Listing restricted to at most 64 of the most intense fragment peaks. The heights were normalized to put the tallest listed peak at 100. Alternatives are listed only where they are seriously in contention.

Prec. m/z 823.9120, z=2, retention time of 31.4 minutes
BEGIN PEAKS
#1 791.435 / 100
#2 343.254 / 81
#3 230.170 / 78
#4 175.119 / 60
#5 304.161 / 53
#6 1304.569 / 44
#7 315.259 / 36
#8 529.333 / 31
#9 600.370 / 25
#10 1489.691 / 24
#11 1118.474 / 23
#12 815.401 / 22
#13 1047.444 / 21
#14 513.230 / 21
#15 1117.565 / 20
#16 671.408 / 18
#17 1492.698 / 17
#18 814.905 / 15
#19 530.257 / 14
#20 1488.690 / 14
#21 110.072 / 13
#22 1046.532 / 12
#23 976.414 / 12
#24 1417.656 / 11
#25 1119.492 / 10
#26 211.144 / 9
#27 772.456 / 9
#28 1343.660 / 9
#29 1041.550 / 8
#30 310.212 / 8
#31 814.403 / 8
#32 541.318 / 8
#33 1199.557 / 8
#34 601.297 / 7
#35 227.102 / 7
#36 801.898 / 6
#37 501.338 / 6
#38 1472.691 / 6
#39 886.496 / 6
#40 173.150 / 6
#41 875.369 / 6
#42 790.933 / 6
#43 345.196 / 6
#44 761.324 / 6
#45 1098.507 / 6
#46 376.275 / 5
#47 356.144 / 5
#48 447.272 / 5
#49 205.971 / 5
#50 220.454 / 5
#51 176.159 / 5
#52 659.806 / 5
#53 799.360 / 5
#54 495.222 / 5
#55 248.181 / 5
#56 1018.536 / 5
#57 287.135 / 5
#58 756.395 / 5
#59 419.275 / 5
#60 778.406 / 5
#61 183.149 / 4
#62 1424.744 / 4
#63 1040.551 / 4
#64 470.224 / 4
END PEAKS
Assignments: [(175.119, "y1"), (304.161, "y2"), (530.257, "y4"), (601.297, "y5"), (761.324, "y6"), (875.369, "y7"), (976.414, "y8"), (1047.444, "y9"), (1304.569, "y11"), (343.254, "b1"), (529.333, "b2"), (600.370, "b3"), (671.408, "b4"), (772.456, "b5"), (886.496, "b6"), (1046.532, "b7"), (1117.565, "b8"), (1343.660, "b10"), (1472.691, "b11"), (287.135, "y2-NH3"), (513.230, "y4-NH3"), (315.259, "a1"), (501.338, "a2"), (1018.536, "a7"), (814.905, "precursor-H2O 2+"), (815.401, "precursor-NH3 2+"), (227.102, "int. PE"), (356.144, "int. PEE"), (230.170, "cleaved tag")]
Putative peptide: [TMT6plex]-LWAATNC[Carbamidomethyl]APEER (99%)
Modifications: a TMT 6/10/11-plex tag on the N-terminus and carbamidomethylation on C7; Molecular formula: C68[13C]4H112N19[15N]O22S; Calculated monoisotopic mass: 1645.8085 Da; Intensity explained: 63%; Bond coverage: 10 of 11; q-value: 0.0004; From protein: Adenylyl-sulfate reductase subunit alpha (DQK91_00230, A0A6P1ZPA3); Protein positions: 392-403; Observed mass: 1645.809 Da; Peptide ends: one end was not made by the enzyme; Order taken from the database: P9-E10

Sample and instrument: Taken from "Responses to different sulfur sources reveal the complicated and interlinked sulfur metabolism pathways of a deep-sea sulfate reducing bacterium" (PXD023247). The sample originates from Oceanidesulfovibrio marinus. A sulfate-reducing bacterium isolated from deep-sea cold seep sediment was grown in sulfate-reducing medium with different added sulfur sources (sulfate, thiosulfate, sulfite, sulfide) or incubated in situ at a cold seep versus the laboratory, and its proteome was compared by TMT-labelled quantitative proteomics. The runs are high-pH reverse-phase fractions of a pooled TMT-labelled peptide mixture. Experimental condition: run type: fraction series; strain: CS1; material: cells. The protease used was trypsin. MS/MS on Q Exactive Plus, fragmentation by HCD.